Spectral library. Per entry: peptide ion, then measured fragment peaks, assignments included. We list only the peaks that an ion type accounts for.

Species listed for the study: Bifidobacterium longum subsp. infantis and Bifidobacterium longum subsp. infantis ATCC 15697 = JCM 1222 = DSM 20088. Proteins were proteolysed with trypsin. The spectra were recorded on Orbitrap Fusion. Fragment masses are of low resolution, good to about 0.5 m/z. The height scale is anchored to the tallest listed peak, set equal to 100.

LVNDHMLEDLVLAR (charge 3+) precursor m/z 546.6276
185.28 11 a2
246.21 16 y2
359.35 96 y3
360.36 23 y3 iso1
458.46 100 y4
459.43 33 y4 iso1
476.87 15 b8^2
525.40 12 b9-H2O^2
534.35 36 b9^2
571.54 17 y5
590.87 50 b10^2
640.41 34 b11^2
686.51 27 y6
687.56 14 y6 iso1
697.00 11 b12^2
713.49 61 y12^2
815.53 11 y7
1067.58 12 b9
Posterior probability: 99%